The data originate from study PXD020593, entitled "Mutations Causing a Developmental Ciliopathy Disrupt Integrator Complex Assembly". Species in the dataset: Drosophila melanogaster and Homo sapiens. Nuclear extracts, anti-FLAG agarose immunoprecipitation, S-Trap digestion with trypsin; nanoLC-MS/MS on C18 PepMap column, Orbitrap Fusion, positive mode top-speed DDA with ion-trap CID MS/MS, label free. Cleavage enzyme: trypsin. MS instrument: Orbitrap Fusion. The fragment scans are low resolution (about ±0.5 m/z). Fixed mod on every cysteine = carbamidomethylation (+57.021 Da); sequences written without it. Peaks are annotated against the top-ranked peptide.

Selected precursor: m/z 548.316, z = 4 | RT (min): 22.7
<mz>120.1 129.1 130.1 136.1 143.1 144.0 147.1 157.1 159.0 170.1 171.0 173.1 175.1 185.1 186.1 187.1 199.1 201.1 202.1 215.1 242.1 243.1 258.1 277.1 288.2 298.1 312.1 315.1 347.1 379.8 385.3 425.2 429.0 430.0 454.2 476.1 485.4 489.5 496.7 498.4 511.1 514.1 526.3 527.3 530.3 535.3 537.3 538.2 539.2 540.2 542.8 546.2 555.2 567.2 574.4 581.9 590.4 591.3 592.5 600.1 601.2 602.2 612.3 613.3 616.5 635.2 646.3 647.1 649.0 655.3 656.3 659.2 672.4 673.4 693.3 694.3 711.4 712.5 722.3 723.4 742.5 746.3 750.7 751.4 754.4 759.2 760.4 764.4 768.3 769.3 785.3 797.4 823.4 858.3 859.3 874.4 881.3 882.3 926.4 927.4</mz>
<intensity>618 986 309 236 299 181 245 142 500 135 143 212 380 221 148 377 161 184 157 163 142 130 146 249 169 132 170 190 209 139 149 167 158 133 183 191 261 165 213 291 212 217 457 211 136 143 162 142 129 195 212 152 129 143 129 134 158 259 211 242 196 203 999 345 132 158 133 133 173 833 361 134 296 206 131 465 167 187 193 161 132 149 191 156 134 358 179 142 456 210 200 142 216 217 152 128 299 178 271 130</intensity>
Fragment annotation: 175.1 is y1+ +R | 312.1 is y2+ +H | 425.2 is y3+ +L | 526.3 is y4+ +T | 655.3 is y5+ +E | 768.3 is y6+ +L | 242.1 is b2+ +LK | 498.4 is b9++ | 591.3 is b10++ +W | 751.4 is y6-NH3+ | 159.0 is immonium W | 527.3 is y4+ M+1 | 656.3 is y5+ M+1 | 769.3 is y6+ M+1
Proposed peptide: LKKPLTDAQWQLLETLHR (confidence 0.99)
Mods: none
Elemental formula: C100H164N28O27
Share of listed intensity explained: 20%
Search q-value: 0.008
Stretches of unproven order: L1-K2, K3-Q9, Q11-L12